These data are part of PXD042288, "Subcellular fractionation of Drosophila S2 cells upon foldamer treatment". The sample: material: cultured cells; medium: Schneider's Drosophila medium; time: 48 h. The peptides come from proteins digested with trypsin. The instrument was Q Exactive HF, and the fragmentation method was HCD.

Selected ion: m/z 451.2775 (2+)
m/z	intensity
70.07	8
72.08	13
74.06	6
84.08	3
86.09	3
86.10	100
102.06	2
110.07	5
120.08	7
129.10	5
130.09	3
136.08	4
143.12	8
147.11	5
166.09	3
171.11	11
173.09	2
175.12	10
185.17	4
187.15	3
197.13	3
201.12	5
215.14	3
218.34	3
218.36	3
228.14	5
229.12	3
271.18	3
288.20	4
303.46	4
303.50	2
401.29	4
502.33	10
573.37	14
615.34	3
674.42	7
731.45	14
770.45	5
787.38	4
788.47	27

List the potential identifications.
#1 LGGTATLLR [0.99]

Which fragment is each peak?
175.12 y1, 288.20 y2, 401.29 y3, 502.33 y4, 573.37 y5, 674.42 y6, 731.45 y7, 788.47 y8, 171.11 b2, 228.14 b3, 271.18 y2-NH3, 770.45 y8-H2O, 143.12 a2, 173.09 int. TA, 187.15 int. TL-CO, 197.13 int. TL-H2O, 215.14 int. TL, 74.06 immonium T, 86.10 immonium L/I

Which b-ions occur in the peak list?
b2 and b3.

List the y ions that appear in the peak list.
y1, y2, y3, y4, y5, y6, y7 and y8.

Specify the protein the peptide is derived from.
LD28549p (Dmel\CG10973, Q95RI2), residues 100 to 108.